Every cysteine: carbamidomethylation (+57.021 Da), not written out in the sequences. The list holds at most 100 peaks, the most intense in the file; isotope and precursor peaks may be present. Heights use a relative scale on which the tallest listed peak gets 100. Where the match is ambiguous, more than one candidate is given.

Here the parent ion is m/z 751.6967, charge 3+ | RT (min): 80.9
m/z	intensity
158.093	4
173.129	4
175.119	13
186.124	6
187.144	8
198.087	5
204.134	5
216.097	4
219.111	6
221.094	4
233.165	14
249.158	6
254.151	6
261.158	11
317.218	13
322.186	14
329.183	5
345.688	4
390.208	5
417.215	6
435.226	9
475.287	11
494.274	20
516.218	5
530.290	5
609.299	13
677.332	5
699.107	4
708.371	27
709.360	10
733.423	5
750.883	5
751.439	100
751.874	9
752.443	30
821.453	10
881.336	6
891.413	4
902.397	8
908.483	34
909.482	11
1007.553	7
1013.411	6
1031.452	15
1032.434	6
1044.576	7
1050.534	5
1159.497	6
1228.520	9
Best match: FATTHGDTAEQSVSLVDYVGR (99%)
Chemical formula: C97H149N27O35
Precursor mass error: -1.2 ppm
Matched intensity: 38%
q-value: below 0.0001
Protein: Chaperone protein HtpG (htpG, Q1LKE3)
Residues: 411-431
Annotation:
m/z 908.48: y_8
m/z 708.37: y_6
m/z 494.27: y_4
m/z 1031.45: b_10
m/z 609.30: y_5
m/z 175.12: y_1
m/z 909.48: y_8 iso1
m/z 821.45: y_7
m/z 1228.52: b_12-H2O
m/z 902.40: b_9
m/z 1007.55: y_9
m/z 1159.50: b_11
m/z 219.11: b_2
m/z 516.22: b_10++
m/z 198.09: QS-H2O internal
m/z 216.10: QS internal
m/z 158.09: y_1-NH3
m/z 345.69: y_6-H2O++

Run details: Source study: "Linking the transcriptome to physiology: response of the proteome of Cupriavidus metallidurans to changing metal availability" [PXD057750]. Sample origin: Cupriavidus metallidurans CH34. Conditions of this sample: medium: Tris-buffered mineral salt medium with sodium gluconate. The peptides come from proteins digested with trypsin. The measurements used Orbitrap Exploris 480 as the mass spectrometer and HCD for fragmentation.